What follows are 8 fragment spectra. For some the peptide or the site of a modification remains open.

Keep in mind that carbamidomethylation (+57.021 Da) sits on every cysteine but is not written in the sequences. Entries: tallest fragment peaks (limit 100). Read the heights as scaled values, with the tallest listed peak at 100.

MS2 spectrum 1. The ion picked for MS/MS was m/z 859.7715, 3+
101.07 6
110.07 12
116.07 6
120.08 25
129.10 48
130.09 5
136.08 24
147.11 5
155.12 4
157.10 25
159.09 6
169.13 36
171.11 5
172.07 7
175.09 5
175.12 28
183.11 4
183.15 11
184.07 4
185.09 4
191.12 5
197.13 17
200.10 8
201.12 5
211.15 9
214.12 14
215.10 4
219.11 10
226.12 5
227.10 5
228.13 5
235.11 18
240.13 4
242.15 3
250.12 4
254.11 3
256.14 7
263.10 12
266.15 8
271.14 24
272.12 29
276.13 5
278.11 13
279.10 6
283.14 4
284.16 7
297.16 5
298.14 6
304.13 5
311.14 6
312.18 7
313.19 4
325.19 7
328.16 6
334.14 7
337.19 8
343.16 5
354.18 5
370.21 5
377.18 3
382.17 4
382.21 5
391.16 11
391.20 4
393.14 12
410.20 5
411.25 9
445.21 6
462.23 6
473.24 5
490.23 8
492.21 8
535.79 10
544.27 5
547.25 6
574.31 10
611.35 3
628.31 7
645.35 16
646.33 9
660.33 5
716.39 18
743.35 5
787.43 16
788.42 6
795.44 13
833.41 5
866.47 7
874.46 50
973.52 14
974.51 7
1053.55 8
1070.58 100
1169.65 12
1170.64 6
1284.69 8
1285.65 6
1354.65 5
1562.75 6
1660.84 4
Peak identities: y1 +R (175.12), y2 +H (312.18), y3 +V (411.25), y4 +Y (574.31), y5 +A (645.35), y6 +A (716.39), y7 +A (787.43), y8 +S (874.46), y9 +V (973.52), y10 +P (1070.58), y10^2 (535.79), y11 +V (1169.65), y12 +D (1284.69), y15 +VNY (1660.84), b2 +GV (157.10), b3 +D (272.12), b5 +FA (490.23), b6 +G (547.25), b7 +V (646.33), y10-NH3 (1053.55), b3-H2O (254.11), b7-H2O (628.31), b8-NH3 (743.35), a2 (129.10), a5 (462.23), internal VP-CO (169.13), internal NG (172.07), internal FA-CO (191.12), internal VP (197.13), internal VN (214.12), internal VD (215.10), internal FA (219.11), internal AGV (228.13), internal AY (235.11), internal NY-CO (250.12), internal DF (263.10), internal PVS-H2O (266.15), internal GVN (271.14), internal FAG (276.13), internal NY (278.11), internal YD (279.10), internal PVS (284.16), internal VVN (313.19), internal GVNG (328.16), internal DFA (334.14), internal VNGV (370.21), internal VNY (377.18), internal NYD (393.14), internal VNYD (492.21), imm(H) (110.07), imm(F) (120.08), imm(Y) (136.08)
Sequences that fit:
* GVDFAGVNGVVNYDVPVSAAAYVHR picked at isotope +1 0.80
* GVDFAGVN(deam)GVVNYDVPVSAAAYVHR 0.10
Source protein: ATP-dependent RNA helicase rok1 (drh-16, Q7SFC8); Observed mass: 2576.293 Da (M+1 peak)

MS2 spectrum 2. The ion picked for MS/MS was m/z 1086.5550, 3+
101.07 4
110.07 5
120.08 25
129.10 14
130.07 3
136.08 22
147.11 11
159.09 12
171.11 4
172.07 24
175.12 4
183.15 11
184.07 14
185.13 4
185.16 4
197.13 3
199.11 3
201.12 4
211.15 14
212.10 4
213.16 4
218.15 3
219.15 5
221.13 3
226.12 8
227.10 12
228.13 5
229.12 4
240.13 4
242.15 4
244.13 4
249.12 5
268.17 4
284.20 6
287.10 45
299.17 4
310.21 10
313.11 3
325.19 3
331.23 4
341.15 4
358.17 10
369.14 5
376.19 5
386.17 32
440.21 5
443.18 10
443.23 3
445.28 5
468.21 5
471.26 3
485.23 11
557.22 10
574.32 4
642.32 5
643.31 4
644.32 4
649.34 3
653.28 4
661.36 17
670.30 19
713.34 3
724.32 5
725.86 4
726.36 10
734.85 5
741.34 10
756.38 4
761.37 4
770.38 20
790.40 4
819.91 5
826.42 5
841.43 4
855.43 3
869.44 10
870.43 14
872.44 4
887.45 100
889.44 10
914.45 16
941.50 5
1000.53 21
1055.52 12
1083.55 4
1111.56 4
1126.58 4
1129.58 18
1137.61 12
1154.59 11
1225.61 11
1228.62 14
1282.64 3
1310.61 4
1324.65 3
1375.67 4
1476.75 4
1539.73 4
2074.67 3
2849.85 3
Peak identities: y1 +K (147.11), y2 +A (218.15), y3 +L (331.23), y4 +N (445.28), y5 +E (574.32), y6 +S (661.36), y7 +E (790.40), y8 +P (887.45), y9 +I (1000.53), y10 +E (1129.58), y11 +V (1228.62), y13 +TF (1476.75), b2 +NG (172.07), b3 +D (287.10), b4 +V (386.17), b5 +V (485.23), b8 +WSR (914.45), b14^2 (734.85), b15 +A (1539.73), b15^2 (770.38), b16^2 +V (819.91), b17^2 +A (855.43), y1-H2O (129.10), y2-NH3 (201.12), y6-NH3 (644.32), y8-H2O (869.44), y8-NH3 (870.43), y10-H2O (1111.56), b4-NH3 (369.14), b5-NH3 (468.21), b14-H2O^2 (725.86), b14-NH3^2 (726.36), b15-H2O^2 (761.37), b24-NH3^2 (1225.61), a4 (358.17), internal GL (171.11), internal IP-CO (183.15), internal LA (185.13), internal PE-CO (199.11), internal IP (211.15), internal TF-CO (221.13), internal AAT-H2O (226.12), internal PE (227.10), internal NL (228.13), internal VE (229.12), internal AVA (242.15), internal AAT (244.13), internal TF (249.12), internal NLA (299.17), internal FVE (376.19), internal PESE (443.18), internal PESEN (557.22), internal PESENL (670.30), imm(F) (120.08), imm(W) (159.09)
Sequences that fit:
* NGDVVWSRPEGLTGAVAATFVEIPESENLAK picked at isotope +1 0.99
Modified residues: none; Intensity explained: 72%; Cleavages seen: 21 of 30; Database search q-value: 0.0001; Source protein: ER membrane protein complex subunit 1 (NCU00614, Q7SI37); Observed mass: 3256.643 Da (M+1 peak)

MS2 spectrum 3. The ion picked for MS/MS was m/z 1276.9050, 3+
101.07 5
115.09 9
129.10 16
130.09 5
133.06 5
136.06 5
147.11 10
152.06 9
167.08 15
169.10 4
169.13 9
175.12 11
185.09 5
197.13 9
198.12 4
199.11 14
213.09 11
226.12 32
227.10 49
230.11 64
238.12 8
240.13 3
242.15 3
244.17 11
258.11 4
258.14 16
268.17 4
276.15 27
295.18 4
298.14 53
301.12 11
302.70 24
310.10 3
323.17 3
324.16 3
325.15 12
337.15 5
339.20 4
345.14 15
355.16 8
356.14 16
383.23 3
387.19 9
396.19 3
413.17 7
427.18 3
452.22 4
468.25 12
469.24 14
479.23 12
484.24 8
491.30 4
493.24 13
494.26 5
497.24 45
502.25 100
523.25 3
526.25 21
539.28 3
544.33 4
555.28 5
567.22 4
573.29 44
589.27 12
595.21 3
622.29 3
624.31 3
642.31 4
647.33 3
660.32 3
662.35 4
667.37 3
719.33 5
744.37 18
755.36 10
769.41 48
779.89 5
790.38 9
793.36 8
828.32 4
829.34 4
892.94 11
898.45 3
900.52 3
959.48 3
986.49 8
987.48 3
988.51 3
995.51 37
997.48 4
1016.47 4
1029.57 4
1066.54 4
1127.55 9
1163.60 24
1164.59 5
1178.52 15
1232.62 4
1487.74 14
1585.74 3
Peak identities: y1 +K (147.11), y2 +E (276.15), y4 +PE (502.25), y5 +A (573.29), y7 +PV (769.41), y8 +E (898.45), y9 +P (995.51), y10 +A (1066.54), y11 +P (1163.60), y15 (1585.74), y15^2 (793.36), b6 (595.21), y1-H2O (129.10), y1-NH3 (130.09), y2-H2O (258.14), y3-H2O (387.19), y4-H2O (484.24), y5-H2O (555.28), y12-H3PO4 (1232.62), y15-H3PO4 (1487.74), y15-H3PO4^2 (744.37), y16-H3PO4^2 (779.89), y18-H3PO4^2 (892.94), b4-H3PO4 (301.12), b6-H3PO4 (497.24), a6 (567.22), internal PVA (268.17), internal PEA (298.14), internal PQP (323.17), internal PEP (324.16), internal QEP-H2O (337.15), internal PLQ (339.20), internal QEP (355.16), internal APEE (427.18), internal EPQP (452.22), internal PLQE (468.25), internal PQPEA (523.25), internal PS(ph)PVK (589.27), imm(Q) (101.07)
Sequences that fit:
* SSGS(ph)PVPS(ph)PVKAPLQEPQPEAPSAS(ph)PAPEPVAPEEK 0.65
* SS(ph)GSPVPS(ph)PVKAPLQEPQPEAPSAS(ph)PAPEPVAPEEK 0.10
* SSGS(ph)PVPS(ph)PVKAPLQEPQPEAPS(ph)ASPAPEPVAPEEK 0.05
Source protein: SAP domain-containing protein (NCU07731, Q7S8Q9); Observed mass: 3827.693 Da

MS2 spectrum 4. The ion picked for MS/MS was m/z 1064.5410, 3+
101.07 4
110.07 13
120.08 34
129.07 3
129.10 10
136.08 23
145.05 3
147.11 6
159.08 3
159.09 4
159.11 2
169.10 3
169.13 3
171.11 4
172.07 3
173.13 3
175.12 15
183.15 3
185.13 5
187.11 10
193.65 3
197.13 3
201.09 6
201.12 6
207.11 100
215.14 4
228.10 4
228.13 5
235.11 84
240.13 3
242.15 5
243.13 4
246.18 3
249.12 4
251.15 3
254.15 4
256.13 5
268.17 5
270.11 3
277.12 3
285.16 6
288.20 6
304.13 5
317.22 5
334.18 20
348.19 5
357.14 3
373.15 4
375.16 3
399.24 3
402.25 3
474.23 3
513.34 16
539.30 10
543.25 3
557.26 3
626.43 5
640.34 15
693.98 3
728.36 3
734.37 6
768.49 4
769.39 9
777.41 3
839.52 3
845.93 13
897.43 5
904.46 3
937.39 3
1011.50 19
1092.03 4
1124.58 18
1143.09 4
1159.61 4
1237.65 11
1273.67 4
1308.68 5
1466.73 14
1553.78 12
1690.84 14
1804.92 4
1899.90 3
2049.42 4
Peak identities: y1 +R (175.12), y2 +L (288.20), y3 +N (402.25), y4 +H (539.30), y5 +T (640.34), y6 +E (769.39), y8 +NQ (1011.50), y9 +L (1124.58), y10 +I (1237.65), y11 +A (1308.68), y14 +SSA (1553.78), y14^2 (777.41), y15 +H (1690.84), y15^2 (845.93), y19^2 (1092.03), b2 +SF (235.11), b3 +V (334.18), a2 (207.11), internal SA (159.08), internal VS-CO (159.11), internal VS-H2O (169.10), internal SL-CO (173.13), internal AI (185.13), internal VS (187.11), internal AE (201.09), internal SL (201.12), internal LN (228.13), internal TF (249.12), internal LH (251.15), internal VTF (348.19), imm(Q) (101.07), imm(H) (110.07), imm(F) (120.08)
Sequences that fit:
* SFVSSAESLVTFMLHSSAAILNQETHNLR picked at isotope +2 0.99
Modified residues: none; Intensity explained: 66%; Cleavages seen: 15 of 28; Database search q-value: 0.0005; Source protein: Nucleoporin NUP188 (NCU00199, Q7RXM6); Observed mass: 3190.601 Da (M+2 peak)

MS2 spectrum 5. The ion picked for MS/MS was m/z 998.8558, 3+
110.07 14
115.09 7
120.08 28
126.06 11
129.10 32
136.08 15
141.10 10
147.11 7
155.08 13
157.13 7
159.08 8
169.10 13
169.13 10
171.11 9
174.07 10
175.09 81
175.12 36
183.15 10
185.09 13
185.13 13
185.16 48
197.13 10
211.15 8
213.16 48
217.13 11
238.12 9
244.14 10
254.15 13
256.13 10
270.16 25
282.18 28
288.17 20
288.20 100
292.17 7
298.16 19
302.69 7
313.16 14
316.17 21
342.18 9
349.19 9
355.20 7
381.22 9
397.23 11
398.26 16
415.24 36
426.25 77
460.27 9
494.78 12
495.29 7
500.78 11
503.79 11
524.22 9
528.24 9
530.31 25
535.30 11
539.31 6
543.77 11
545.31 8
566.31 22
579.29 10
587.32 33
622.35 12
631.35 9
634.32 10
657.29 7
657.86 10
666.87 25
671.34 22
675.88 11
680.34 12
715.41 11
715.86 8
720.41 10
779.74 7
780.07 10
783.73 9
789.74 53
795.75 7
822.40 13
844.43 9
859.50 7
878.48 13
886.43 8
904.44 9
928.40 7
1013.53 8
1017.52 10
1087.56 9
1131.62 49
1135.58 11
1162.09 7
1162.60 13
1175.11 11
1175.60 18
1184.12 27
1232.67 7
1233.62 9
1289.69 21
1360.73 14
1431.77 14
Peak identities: y1 +R (175.12), y2 +L (288.20), y5 +PSD (587.32), y6 +K (715.41), y7 +Y (878.48), y10 +PGV (1131.62), y10^2 (566.31), y11 +T (1232.67), y12 +G (1289.69), y13 +A (1360.73), y14 +A (1431.77), b2 +RS (244.14), b4 +S(ph)I (524.22), b8 (904.44), b9 +L (1017.52), b11 +SA (1175.60), b3-H3PO4 (313.16), b4-H3PO4 (426.25), b8-H2O (886.43), b9-H3PO4^2 (460.27), b10-H3PO4^2 (503.79), b10-H2O^2 (543.77), b11-H3PO4^2 (539.31), b11-H2O^2 (579.29), b13-H2O^2 (680.34), b14-H3PO4^2 (675.88), b14-H2O^2 (715.86), internal GTP-H2O (238.12), internal PGV (254.15), internal GTP (256.13), internal TPGV (355.20), internal PPSV (381.22), internal PGVYK (545.31), imm(Y) (136.08)
Sequences that fit:
* RSS(ph)IPPSVLSATTAIAAGTPGVYKPSDLR picked at isotope +2 0.80
* RS(ph)SIPPSVLSATTAIAAGTPGVYKPSDLR picked at isotope +2 0.20
Source protein: Transcription factor MST12 (pp-1, Q1K623); Observed mass: 2993.546 Da (M+2 peak)

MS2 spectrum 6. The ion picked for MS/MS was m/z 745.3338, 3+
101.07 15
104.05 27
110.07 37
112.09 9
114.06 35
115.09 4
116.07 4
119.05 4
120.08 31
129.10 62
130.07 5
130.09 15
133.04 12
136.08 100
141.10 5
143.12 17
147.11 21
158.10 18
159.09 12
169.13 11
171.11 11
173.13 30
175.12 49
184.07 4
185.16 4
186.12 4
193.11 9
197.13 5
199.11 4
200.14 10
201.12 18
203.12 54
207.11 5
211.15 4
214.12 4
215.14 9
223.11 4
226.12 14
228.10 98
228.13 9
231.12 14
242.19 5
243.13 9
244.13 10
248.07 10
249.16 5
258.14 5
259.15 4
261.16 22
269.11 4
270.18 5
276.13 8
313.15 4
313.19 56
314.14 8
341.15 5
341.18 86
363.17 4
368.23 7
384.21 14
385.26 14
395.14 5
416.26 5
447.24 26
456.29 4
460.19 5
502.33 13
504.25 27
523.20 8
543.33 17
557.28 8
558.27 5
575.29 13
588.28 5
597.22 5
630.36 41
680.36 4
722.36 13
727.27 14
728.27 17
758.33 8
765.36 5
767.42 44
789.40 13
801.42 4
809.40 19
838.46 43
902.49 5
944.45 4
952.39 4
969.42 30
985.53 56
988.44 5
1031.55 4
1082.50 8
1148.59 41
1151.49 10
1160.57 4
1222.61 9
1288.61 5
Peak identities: y1 +K (147.11), y2 +N (261.16), y3 +W (447.24), y4 +Q (575.29), y5 +F (722.36), y6 +S (809.40), y7 +C (969.42), y8 +I (1082.50), b2 +MV (231.12), b4 +ND (460.19), b5 +K (588.28), b9 (988.44), b10 +Y (1151.49), y1-H2O (129.10), y1-NH3 (130.09), y2-NH3 (244.13), y4-H2O (557.28), y4-NH3 (558.27), y7-NH3 (952.39), a2 (203.12), internal PTD (314.14), internal DKP (341.18), internal CSF (395.14), internal CSFQ (523.20), imm(Q) (101.07), imm(M) (104.05), imm(F) (120.08), imm(C(cam)) (133.04), imm(Y) (136.08), imm(W) (159.09)
Sequences that fit:
* MVNDKPTDSYICSFQWNK picked at isotope +1 0.99
Modified residues: only the fixed ones; Intensity explained: 40%; Cleavages seen: 12 of 17; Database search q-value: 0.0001; Source protein: V-type proton ATPase subunit C (vma-5, Q7S202); Observed mass: 2232.980 Da (M+1 peak)

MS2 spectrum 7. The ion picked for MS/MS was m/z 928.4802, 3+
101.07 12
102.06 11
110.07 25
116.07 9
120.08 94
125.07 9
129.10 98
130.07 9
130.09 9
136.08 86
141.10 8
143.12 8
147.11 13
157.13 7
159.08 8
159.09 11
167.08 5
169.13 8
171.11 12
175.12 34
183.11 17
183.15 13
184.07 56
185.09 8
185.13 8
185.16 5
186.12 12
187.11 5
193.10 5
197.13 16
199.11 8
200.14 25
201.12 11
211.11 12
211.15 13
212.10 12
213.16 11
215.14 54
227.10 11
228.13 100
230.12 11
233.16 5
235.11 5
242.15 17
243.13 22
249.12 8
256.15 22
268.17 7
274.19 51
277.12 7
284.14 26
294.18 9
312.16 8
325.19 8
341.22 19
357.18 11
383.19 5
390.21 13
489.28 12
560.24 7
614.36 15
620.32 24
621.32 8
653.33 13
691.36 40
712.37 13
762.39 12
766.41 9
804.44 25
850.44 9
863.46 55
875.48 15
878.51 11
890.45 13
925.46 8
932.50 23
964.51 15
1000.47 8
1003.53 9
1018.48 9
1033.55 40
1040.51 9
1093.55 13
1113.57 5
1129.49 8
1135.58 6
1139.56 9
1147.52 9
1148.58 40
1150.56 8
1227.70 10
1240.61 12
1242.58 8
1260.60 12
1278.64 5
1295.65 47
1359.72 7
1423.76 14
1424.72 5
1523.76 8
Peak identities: y1 +R (175.12), y4 +TGG (390.21), y5 +V (489.28), y6 +M (620.32), y7 +A (691.36), y8 +I (804.44), y9 +A (875.48), y10 +G (932.50), y11 +T (1033.55), y12 +D (1148.58), y13 +F (1295.65), y14 +K (1423.76), y14^2 (712.37), b2 +IN (228.13), b3 +L (341.22), b10 (1113.57), b12 +FV (1359.72), b2-NH3 (211.11), a2 (200.14), internal TGA-H2O (212.10), internal TGA (230.12), internal GAI (242.15), internal NLE (357.18), imm(E) (102.06), imm(F) (120.08)
Sequences that fit:
* INLETGKIEDFVKFDTGAIAMVTGGR picked at isotope +1 0.99
Modified residues: none; Intensity explained: 38%; Cleavages seen: 15 of 25; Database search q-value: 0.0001; Source protein: 40S ribosomal protein S4 (NCU02181, Q7SE03); Observed mass: 2782.419 Da (M+1 peak)

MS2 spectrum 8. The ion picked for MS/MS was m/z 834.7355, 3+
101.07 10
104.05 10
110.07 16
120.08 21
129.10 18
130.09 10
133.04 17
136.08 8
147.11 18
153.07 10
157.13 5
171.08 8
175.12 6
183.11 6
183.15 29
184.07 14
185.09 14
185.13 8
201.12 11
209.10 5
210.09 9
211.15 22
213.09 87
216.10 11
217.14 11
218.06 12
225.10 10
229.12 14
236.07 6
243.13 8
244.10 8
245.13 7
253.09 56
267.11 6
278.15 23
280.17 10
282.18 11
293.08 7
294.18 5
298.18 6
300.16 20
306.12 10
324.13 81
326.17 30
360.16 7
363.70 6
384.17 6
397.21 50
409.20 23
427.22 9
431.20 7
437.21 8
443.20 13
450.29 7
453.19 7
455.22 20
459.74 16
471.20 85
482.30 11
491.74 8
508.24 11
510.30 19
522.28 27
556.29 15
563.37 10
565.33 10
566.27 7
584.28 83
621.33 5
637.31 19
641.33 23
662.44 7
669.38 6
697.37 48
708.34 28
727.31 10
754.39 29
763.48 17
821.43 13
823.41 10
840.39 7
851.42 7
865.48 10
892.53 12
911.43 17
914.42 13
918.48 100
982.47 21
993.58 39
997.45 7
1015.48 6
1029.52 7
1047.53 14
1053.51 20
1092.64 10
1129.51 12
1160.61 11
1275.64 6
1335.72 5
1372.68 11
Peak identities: y1 +K (147.11), y2 +M (278.15), y3 +M (409.20), y4 +L (522.28), y5 +D (637.31), y6 +A (708.34), y7 +L (821.43), y8 +P (918.48), y8^2 (459.74), y9 +E (1047.53), y10 +L (1160.61), y11 +D (1275.64), y12 +P (1372.68), b2 +DH (253.09), b3 +A (324.13), b4 +F (471.20), b5 +I (584.28), b6 +L (697.37), b7 +G (754.39), b8 +C (914.42), b9 +T (1015.48), b9^2 (508.24), b10 +N (1129.51), y1-H2O (129.10), y1-NH3 (130.09), y9-H2O (1029.52), b3-H2O (306.12), b4-H2O (453.19), b5-H2O (566.27), b9-H2O (997.45), a2 (225.10), a4 (443.20), a5 (556.29), internal LA-CO (157.13), internal PL-CO (183.15), internal PD-CO (185.09), internal LA (185.13), internal DL-CO (201.12), internal HA (209.10), internal PL (211.15), internal PD (213.09), internal TN (216.10), internal LM-CO (217.14), internal GC (218.06), internal DL (229.12), internal LE (243.13), internal LM (245.13), internal PLA (282.18), internal LAD (300.16), internal PDL (326.17), internal DLM (360.16), internal PLAD (397.21), internal ADLM (431.20), internal PDLE (455.22), internal PLADL (510.30), internal PLADLM (641.33), imm(M) (104.05), imm(H) (110.07), imm(F) (120.08), imm(C(cam)) (133.04)
Sequences that fit:
* DHAFILGCTNPDLEPLADLMMK picked at isotope +1 0.99
Modified residues: only the fixed ones; Intensity explained: 77%; Cleavages seen: 20 of 21; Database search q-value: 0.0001; Source protein: Isocitrate lyase (acu-3, P28299); Observed mass: 2501.185 Da (M+1 peak)

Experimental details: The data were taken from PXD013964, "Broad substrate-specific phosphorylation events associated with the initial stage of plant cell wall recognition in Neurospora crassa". Species of origin: Neurospora crassa. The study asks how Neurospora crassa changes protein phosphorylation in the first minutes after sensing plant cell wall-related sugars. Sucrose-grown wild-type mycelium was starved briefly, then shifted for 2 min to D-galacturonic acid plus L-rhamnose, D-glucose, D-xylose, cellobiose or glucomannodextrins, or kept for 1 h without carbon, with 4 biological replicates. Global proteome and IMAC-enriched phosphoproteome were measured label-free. Proteolysis was carried out with trypsin. Measurements were performed with Q Exactive as the instrument.